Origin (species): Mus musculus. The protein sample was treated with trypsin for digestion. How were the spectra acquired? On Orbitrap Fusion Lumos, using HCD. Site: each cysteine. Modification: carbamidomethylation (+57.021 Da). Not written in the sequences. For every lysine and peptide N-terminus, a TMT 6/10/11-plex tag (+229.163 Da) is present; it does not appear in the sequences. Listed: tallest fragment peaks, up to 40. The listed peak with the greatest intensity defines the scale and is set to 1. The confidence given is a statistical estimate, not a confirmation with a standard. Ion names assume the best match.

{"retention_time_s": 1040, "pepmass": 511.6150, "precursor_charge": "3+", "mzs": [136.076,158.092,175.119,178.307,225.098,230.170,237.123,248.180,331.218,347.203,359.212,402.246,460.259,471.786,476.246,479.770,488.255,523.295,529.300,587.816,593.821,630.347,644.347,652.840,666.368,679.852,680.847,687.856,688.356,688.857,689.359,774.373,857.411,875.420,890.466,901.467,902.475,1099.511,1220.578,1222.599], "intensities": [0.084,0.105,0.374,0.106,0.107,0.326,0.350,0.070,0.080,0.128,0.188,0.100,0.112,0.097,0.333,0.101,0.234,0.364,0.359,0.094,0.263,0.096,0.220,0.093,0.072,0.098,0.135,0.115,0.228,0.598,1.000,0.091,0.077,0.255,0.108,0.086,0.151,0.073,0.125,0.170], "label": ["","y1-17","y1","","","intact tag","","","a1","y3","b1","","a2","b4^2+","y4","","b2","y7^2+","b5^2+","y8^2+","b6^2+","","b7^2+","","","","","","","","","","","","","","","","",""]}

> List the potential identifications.
EEPKDETAR
Posterior probability: 99%

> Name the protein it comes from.
Membrane-associated progesterone receptor component 1 (Pgrmc1, O55022), residues 184 to 192.

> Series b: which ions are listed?
b1, b2, b4, b5, b6 and b7.

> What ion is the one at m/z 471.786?
The ion b4^2+ accounts for m/z 471.786: the first 4 residues (EEPK), charge 2+.

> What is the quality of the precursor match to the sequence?
Calculation gives m/z 511.6155, hence an error of -1.0 ppm.